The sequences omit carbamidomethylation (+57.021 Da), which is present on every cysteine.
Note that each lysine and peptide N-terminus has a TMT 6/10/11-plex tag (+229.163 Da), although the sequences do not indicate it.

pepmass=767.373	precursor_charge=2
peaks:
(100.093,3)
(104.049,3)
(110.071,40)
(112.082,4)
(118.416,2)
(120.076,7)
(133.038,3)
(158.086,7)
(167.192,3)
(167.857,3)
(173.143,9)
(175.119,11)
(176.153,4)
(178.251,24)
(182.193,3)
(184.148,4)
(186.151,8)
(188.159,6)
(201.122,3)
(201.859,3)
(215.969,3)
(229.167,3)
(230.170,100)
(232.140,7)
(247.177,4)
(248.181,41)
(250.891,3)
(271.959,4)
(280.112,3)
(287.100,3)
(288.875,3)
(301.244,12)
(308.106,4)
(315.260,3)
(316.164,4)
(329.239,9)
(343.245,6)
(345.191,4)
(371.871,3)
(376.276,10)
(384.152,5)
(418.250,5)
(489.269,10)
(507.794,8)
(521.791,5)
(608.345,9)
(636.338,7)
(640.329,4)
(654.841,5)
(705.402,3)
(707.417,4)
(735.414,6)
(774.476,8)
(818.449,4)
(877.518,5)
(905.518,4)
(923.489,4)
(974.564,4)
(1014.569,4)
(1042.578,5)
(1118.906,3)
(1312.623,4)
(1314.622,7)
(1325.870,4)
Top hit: VCFVTSMM[+15.9949]TGR [50%]; or VCFVTSM[+15.9949]MTGR [50%]
These differ only in where the modification sits.
From protein: Retrotransposon-derived protein PEG10 (PEG10, Q86TG7)
Location: 118-128
Taxon: Homo sapiens
Neutral mass: 1532.731 Da
Fragment annotation (best match):
- y1, 175.119
- whole tag, 230.170
- y2, 232.140
- a1, 301.244
- y3-NH3, 316.164
- b1, 329.239
- b2, 489.269
- a3, 608.345
- b3, 636.338
- b5-H2O, 818.449
- b6, 923.489

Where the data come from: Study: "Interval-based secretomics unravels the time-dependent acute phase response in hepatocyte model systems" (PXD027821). Sample from Homo sapiens. enzyme=trypsin. Acquisition was done on Q Exactive.